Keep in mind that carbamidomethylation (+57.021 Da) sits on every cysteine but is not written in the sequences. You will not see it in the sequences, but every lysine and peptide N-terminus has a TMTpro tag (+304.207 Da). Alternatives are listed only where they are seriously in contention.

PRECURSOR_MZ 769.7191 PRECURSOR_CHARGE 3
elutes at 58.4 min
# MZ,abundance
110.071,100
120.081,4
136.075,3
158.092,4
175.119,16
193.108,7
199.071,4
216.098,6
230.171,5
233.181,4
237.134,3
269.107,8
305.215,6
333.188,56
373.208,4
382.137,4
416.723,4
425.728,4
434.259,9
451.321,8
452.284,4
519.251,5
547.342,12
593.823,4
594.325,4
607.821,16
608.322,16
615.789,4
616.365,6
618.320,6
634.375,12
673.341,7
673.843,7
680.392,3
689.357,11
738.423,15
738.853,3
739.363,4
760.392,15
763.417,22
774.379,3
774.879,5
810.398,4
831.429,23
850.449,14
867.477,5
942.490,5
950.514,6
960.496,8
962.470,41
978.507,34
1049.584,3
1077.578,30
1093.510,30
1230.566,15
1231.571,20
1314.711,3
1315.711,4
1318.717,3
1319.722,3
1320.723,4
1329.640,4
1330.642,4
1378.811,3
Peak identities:
- y1 +R, 175.119
- y3 +GT, 333.188
- y5 +AD, 519.251
- y6 +V, 618.320
- y7 +A, 689.357
- y8 +A, 760.392
- y9 +A, 831.429
- y10 +M, 962.470
- y11 +M, 1093.510
- y12 +H, 1230.566
- y12²⁺, 615.789
- y13 +V, 1329.640
- b1 +E, 434.259
- b2 +L, 547.342
- b3 +S, 634.375
- b4 +E, 763.417
- b5 +S, 850.449
- b6 +Q, 978.507
- b7 +V, 1077.578
- b8²⁺ +H, 607.821
- b9²⁺ +M, 673.341
- b10²⁺ +M, 738.853
- b11²⁺ +A, 774.379
- y1-NH3, 158.092
- y4-NH3²⁺, 216.098
- b3-H2O, 616.365
- b6-H2O, 960.496
- a6, 950.514
- a7, 1049.584
- int. VH, 237.134
- int. HM, 269.107
- immonium H, 110.071
- cleaved tag, 305.215
- b8²⁺ 13C, 608.322
- b9²⁺ 13C, 673.843
- b11²⁺ 13C, 774.879
- y12 13C, 1231.571
- y13 13C, 1330.642
Leading candidate: ELSESQVHMMAAAVADGTR
P(correct): 0.99
Mods: only the fixed ones; Chemical formula: C89[13C]7H160N26[15N]2O33S2; Share of listed intensity explained: 83%; Organism: Homo sapiens; Precursor neutral mass: 2306.135 Da; Order taken from the database: A15-D16, G17-T18

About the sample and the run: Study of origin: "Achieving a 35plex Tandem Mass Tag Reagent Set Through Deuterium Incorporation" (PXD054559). The material is from Homo sapiens. Conditions of this sample: material: cells. Proteins were cut into peptides with trypsin. Spectra were acquired by HCD fragmentation.